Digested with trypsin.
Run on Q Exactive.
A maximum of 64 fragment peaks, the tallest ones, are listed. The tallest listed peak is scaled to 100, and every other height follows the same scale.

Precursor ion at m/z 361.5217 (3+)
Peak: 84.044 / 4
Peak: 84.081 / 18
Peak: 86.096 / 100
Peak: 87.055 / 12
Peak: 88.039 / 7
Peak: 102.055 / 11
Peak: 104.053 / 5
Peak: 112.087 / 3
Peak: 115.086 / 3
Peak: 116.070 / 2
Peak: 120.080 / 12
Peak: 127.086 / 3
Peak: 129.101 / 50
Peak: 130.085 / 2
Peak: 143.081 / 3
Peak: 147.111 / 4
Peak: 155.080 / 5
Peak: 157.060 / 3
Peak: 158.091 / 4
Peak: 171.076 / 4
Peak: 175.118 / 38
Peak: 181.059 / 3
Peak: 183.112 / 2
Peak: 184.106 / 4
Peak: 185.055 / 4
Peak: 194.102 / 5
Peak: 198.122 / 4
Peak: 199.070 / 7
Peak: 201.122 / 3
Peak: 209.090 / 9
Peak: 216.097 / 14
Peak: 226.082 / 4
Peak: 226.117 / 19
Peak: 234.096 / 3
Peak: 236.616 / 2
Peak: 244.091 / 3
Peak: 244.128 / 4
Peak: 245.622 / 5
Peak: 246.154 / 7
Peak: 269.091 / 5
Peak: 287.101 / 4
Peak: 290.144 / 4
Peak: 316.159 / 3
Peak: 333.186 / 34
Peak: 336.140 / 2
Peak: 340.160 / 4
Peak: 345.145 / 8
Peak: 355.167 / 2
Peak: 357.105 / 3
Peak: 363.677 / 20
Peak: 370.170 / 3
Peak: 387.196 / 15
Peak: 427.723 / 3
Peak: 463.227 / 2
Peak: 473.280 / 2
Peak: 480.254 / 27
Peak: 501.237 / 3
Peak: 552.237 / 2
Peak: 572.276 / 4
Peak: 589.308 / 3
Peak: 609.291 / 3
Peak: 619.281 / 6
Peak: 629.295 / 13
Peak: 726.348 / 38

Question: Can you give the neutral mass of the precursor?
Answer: The value is 1081.543 Da, the product of (m/z − 1.00728) and 3.

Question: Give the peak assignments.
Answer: y1 +R (175.118); y2 +D (290.144); y3 +P (387.196); y3²⁺ (194.102); y4 +N (501.237); y5 +A (572.276); y6 +G (629.295); y7 +P (726.348); y7²⁺ (363.677); y8²⁺ +K (427.723); y1-NH3 (158.091); y3-NH3 (370.170); y7-NH3²⁺ (355.167); a2 (201.122); internal-PG-CO (127.086); internal-PG (155.080); internal-PGA (226.117); internal-DK (244.128); internal-PGAN (340.160); internal-PGANPD (552.237); immonium K-NH3 (84.081); immonium L/I (86.096); immonium N (87.055); immonium D (88.039); immonium R-NH3 (112.087)

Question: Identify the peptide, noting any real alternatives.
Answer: IDKPGANPDR
How sure: 99%

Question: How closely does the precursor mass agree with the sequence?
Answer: Compared with the calculated m/z (361.5245), the error amounts to -7.7 ppm.

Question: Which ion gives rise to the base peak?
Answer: m/z 86.096 is due to immonium L/I, that is, the immonium ion of leucine or isoleucine.